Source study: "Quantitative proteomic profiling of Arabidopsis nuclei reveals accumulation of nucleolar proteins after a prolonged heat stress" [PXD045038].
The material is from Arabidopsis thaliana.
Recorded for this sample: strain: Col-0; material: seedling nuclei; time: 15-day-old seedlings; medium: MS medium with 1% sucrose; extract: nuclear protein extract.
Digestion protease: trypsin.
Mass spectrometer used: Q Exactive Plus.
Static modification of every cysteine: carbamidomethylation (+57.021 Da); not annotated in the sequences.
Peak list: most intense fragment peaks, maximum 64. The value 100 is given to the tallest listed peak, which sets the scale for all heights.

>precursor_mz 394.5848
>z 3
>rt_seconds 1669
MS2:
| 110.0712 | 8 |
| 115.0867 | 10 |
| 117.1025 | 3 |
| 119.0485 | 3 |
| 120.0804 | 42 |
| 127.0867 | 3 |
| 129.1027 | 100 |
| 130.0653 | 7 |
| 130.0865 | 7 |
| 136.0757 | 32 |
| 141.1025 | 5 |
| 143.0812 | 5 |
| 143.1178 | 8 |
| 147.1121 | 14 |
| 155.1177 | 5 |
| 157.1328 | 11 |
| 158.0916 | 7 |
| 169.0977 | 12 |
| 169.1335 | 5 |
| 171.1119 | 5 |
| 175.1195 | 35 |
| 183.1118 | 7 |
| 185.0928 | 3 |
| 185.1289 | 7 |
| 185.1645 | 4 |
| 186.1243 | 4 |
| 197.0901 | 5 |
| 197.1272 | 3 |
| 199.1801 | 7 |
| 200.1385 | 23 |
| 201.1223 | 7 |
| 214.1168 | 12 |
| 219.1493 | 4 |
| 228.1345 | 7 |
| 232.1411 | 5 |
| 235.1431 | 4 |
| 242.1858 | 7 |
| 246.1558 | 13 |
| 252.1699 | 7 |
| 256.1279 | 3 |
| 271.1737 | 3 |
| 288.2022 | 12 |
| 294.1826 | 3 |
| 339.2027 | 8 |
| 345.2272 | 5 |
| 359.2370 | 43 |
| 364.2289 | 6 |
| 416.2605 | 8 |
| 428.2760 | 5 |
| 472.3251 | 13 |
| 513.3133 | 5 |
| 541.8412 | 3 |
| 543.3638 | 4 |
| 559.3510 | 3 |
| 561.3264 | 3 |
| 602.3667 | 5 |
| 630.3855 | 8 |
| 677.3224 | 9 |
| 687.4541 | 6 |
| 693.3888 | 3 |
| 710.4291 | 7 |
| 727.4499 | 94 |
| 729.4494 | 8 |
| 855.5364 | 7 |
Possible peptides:
1) VNLKPSALALR (confident, 99%)
Elemental formula: C53H96N16O14 | Observed mass: 1180.733 Da
Ion assignments: 158.09 -> y1-NH3+, 175.12 -> y1+, 186.12 -> a2+, 197.09 -> b2-NH3+, 214.12 -> b2+, 219.15 -> b4-H2O++, 256.13 -> int PSA, 271.17 -> y2-NH3+, 288.20 -> y2+, 359.24 -> y3+, 364.23 -> y7++, 428.28 -> y8++, 472.33 -> y4+, 541.84 -> y10++, 543.36 -> y5+, 630.39 -> y6+, 693.39 -> b7-NH3+, 710.43 -> b7+, 727.45 -> y7+, 855.54 -> y8+